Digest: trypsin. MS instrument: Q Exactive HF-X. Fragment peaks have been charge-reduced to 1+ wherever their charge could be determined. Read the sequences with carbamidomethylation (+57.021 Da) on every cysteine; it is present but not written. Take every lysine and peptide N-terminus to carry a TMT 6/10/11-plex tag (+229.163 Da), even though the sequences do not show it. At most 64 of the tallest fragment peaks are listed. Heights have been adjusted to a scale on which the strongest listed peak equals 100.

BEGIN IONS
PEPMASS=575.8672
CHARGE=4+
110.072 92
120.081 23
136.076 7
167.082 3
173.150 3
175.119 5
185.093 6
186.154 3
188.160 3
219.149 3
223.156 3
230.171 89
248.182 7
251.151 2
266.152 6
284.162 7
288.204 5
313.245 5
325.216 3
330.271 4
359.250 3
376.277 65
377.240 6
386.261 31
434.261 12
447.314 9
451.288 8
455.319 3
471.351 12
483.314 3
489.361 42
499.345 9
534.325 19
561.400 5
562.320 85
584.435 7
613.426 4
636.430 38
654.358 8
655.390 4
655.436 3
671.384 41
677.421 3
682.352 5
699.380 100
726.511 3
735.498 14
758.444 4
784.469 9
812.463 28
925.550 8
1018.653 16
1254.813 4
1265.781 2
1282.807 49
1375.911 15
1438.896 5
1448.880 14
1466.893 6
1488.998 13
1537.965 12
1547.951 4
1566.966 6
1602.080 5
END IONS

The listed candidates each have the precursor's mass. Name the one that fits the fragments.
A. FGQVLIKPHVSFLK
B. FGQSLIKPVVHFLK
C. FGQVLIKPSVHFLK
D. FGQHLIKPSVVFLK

D, namely FGQHLIKPSVVFLK.

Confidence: 99%
What each peak is: immonium H (110.072); immonium F (120.081); int. PS-H2O (167.082); int. PS (185.093); int. HL-CO (223.156); cleaved tag (230.171); int. HL (251.151); int. PSV-H2O (266.152); int. PSV (284.162); y1-NH3 (359.250); y1 (376.277); b1 (377.240); b2 (434.261); int. KP (455.319); y2-H2O (471.351); y2 (489.361); a3 (534.325); b3 (562.320); int. LIK (584.435); y3 (636.430); int. IKPS (655.436); a4 (671.384); b4-NH3 (682.352); b4 (699.380); y4 (735.498); a5 (784.469); b5 (812.463); b6 (925.550); y7 (1018.653); a7 (1254.813); b7-NH3 (1265.781); b7 (1282.807); y8 (1375.911); a9 (1438.896); b9-H2O (1448.880); b9 (1466.893); y9 (1488.998); b10-H2O (1547.951); y10 (1602.080)